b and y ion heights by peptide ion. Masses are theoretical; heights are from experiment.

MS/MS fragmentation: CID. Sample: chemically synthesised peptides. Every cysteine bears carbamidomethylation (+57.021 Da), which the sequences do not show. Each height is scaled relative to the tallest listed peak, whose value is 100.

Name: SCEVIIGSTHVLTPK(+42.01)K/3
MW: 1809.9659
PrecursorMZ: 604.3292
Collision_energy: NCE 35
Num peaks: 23
248.070 12 b2
377.113 9 b3
414.271 5 y3
432.769 2 y7++
476.181 13 b4
483.293 2 y8++
515.319 4 y4
526.809 8 y9++
542.758 3 b10++
555.319 32 y10++
589.265 9 b5
592.292 12 b11++
611.861 12 y11++
628.403 5 y5
668.403 38 y12++
699.358 1 b13++
702.349 7 b6
717.938 37 y13++
727.471 2 y6
759.371 3 b7
782.459 100 y14++
864.530 1 y7
1109.631 1 y10

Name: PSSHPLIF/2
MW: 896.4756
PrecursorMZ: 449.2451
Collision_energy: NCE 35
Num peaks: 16
166.086 40 y1
185.092 2 b2
253.622 2 b5++
279.170 49 y2
310.164 22 b6++
357.203 3 y6++
366.706 100 b7++
392.254 7 y3
400.719 3 y7++
409.183 38 b4
489.307 36 y4
506.236 2 b5
619.320 58 b6
713.398 6 y6
732.404 67 b7
800.430 3 y7

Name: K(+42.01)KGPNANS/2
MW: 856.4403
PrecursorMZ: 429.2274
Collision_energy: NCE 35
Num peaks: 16
220.093 19 y2
227.145 2 b4++
284.166 5 b5++
291.130 6 y3
299.208 37 b2
319.685 5 b6++
344.175 4 y7++
356.229 9 b3
376.706 100 b7++
405.173 5 y4
502.226 5 y5
559.247 35 y6
567.325 19 b5
638.362 41 b6
687.342 7 y7
752.405 9 b7

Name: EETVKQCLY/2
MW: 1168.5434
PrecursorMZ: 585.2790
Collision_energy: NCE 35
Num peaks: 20
182.081 39 y1
259.092 11 b2
294.155 2 b5++
295.165 18 y2
356.178 2 y5++
358.185 21 b6++
360.140 5 b3
405.713 1 y6++
438.200 9 b7++
455.196 11 y3
456.236 17 y7++
459.209 14 b4
494.742 75 b8++
520.758 2 y8++
711.349 100 y5
715.362 4 b6
810.418 15 y6
875.393 12 b7
911.466 27 y7
988.477 38 b8

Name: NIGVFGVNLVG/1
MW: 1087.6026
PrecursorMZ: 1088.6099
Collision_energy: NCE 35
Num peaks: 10
384.224 1 b4
531.293 4 b5
687.382 12 b7
705.393 12 y7
801.425 7 b8
804.461 2 y8
861.483 5 y9
914.509 46 b9
974.567 3 y10
1013.578 100 b10

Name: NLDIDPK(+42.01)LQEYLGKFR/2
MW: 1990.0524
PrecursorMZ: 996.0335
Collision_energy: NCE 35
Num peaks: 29
322.187 3 y2
343.161 4 b3
450.282 1 y3
456.245 2 b4
507.304 7 y4
571.272 9 b5
620.388 5 y5
662.375 1 y10++
710.901 100 y11++
768.414 9 y12++
783.451 9 y6
824.956 22 y13++
838.430 3 b7
882.470 11 y14++
912.494 9 y7
939.012 3 y15++
951.515 4 b8
1040.552 17 y8
1079.573 2 b9
1153.636 12 y9
1208.616 2 b10
1323.742 3 y10
1371.679 2 b11
1420.795 70 y11
1484.763 1 b12
1535.822 16 y12
1648.906 2 y13
1763.933 2 y14
1816.948 1 b15

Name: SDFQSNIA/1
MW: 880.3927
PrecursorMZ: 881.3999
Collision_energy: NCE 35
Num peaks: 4
478.193 1 b4
565.225 2 b5
679.341 7 y6
792.352 100 b7

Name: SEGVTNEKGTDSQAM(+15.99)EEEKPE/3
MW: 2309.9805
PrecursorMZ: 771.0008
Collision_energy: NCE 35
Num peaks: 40
245.113 16 y2
274.103 2 b3
373.208 13 y3
454.189 6 y7++
474.219 11 b5
489.708 6 y8++
502.251 11 y4
553.737 3 y9++
559.752 4 b11++
588.262 2 b6
597.253 7 y10++
603.268 2 b12++
631.293 16 y5
654.767 5 y11++
667.297 8 b13++
702.815 14 b14++
705.290 2 y12++
717.305 4 b7
733.801 5 y13++
760.336 18 y6
797.849 3 y14++
840.854 6 b16++
845.400 2 b8
862.370 1 y15++
902.421 2 b9
905.376 8 b17++
907.371 20 y7
919.391 100 y16++
969.897 29 b18++
978.408 18 y8
1003.469 3 b10
1033.945 56 b19++
1047.960 1 y19++
1106.467 5 y9
1118.496 6 b11
1193.499 4 y10
1205.528 5 b12
1333.587 5 b13
1404.624 3 b14
1594.690 1 y14

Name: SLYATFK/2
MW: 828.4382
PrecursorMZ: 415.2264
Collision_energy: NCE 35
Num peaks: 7
201.123 36 b2
315.168 3 y5++
364.187 5 b3
395.229 2 y3
435.224 1 b4
466.266 11 y4
629.329 100 y5

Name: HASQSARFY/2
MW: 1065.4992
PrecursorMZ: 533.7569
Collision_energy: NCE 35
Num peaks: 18
182.081 2 y1
209.103 58 b2
296.135 3 b3
329.150 3 y2
369.686 14 b7++
424.194 4 b4
429.709 4 y7++
443.220 16 b8++
485.251 4 y3
511.226 4 b5
556.288 5 y4
582.263 2 b6
643.320 15 y5
738.364 2 b7
771.378 17 y6
858.410 100 y7
885.433 1 b8
929.448 31 y8

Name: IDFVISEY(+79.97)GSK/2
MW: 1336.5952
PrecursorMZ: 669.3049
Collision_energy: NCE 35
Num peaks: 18
229.118 3 b2
291.166 3 y3
376.187 19 b3
475.255 38 b4
534.196 10 y4
555.249 21 y9++
588.339 34 b5
612.763 2 y10++
663.239 2 y5
750.271 100 y6
804.414 4 b7
863.355 72 y7
962.423 20 y8
1047.443 5 b8
1104.465 2 b9
1109.491 14 y9
1191.497 3 b10
1224.518 3 y10

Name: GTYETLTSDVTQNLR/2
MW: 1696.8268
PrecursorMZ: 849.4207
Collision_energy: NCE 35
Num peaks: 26
288.203 5 y2
402.246 20 y3
423.227 4 y7++
451.182 6 b4
530.305 32 y4
552.230 7 b5
624.333 2 y11++
631.352 86 y5
665.314 27 b6
688.854 5 y12++
730.421 49 y6
766.362 21 b7
770.386 11 y13++
820.910 12 y14++
845.448 2 y7
932.480 76 y8
968.421 11 b9
1033.527 100 y9
1067.489 35 b10
1146.611 27 y10
1168.537 18 b11
1247.659 19 y11
1296.595 17 b12
1376.702 4 y12
1410.638 10 b13
1523.722 15 b14